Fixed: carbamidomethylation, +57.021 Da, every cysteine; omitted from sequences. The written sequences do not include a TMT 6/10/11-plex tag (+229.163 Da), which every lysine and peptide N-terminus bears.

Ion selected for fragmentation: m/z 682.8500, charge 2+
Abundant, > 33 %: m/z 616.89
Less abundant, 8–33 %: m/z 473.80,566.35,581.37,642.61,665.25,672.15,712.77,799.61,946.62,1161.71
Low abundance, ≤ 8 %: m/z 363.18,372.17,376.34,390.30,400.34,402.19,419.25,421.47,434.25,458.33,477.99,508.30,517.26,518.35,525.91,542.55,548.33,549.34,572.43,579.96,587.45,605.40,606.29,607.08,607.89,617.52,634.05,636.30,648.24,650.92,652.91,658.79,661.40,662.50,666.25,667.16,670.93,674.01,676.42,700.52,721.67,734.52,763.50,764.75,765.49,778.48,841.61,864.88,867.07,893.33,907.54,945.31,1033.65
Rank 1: DIELVM(ox)SQAN
How sure: secure, 99%
Calculated monoisotopic mass: 1363.6856 Da
Mass error: -0.1 ppm
Share of listed intensity explained: 29%
Termini: one end was not made by the enzyme
Order not fixed by the main ion series: D1-E3, A9-N10
Explained peaks:
419.25	y4
548.33	y5-H2O
566.35	y5
587.45	b3
665.25	y6
666.25	y6 iso1
674.01	precursor-H2O++
700.52	b4
778.48	y7
799.61	b5
946.62	b6
1033.65	b7
1161.71	b8

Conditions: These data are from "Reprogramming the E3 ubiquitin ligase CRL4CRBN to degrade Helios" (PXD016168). The material is from Homo sapiens. Sample details: run type: fraction series; strain: Jurkat; material: cells; health: T-cell acute lymphoblastic leukemia cell line; time: 4 hours; tmt channels: vehicle (DMSO) x3, ALV1 1 µM, ALV2 1 µM; fraction: 19. Protein digestion was performed with trypsin. The spectra come from Orbitrap Fusion Lumos, and fragmentation was by CID. Expect fragment mass errors of up to 0.5 m/z.